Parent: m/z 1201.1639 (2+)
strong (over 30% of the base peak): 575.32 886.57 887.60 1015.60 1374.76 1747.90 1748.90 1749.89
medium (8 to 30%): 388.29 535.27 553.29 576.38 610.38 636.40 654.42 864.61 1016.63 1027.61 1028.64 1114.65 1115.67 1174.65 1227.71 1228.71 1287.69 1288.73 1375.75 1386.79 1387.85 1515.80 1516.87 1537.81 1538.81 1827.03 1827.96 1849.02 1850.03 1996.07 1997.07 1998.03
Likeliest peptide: (itraq8)-TFTPLYFLVEPVDTLSVR (secure)
Mods: an iTRAQ 8-plex tag on the N-terminus; Mass error: -4.8 ppm; Bonds covered: 10 of 17; Source protein: Neogenin (Neo1, P97603); Location: 18-35; Neutral mass: 2400.313 Da
Annotation: 535.27 is b2-H2O, 553.29 is b2, 575.32 is y5, 576.38 is y5+i, 636.40 is b3-H2O, 654.42 is b3, 864.61 is b5, 886.57 is y8, 887.60 is y8+i, 1015.60 is y9, 1016.63 is y9+i, 1027.61 is b6, 1028.64 is b6+i, 1114.65 is y10, 1115.67 is y10+i, 1174.65 is b7, 1227.71 is y11, 1228.71 is y11+i, 1287.69 is b8, 1288.73 is b8+i, 1374.76 is y12, 1375.75 is y12+i, 1386.79 is b9, 1387.85 is b9+i, 1515.80 is b10, 1516.87 is b10+i, 1537.81 is y13, 1538.81 is y13+i, 1747.90 is y15, 1748.90 is y15+i, 1827.03 is b13, 1827.96 is b13+i, 1849.02 is y16, 1996.07 is y17, 1997.07 is y17+i

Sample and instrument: Organism: Rattus rattus. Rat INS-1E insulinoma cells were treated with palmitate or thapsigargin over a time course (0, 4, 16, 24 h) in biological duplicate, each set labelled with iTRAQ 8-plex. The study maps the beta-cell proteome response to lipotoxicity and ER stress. Sample conditions: material: INS-1E insulinoma cells; strain: INS-1E. Digestion enzyme: trypsin. Which instrument and fragmentation? LTQ Orbitrap Velos and CID. The fragment scans are low resolution (about ±0.5 m/z).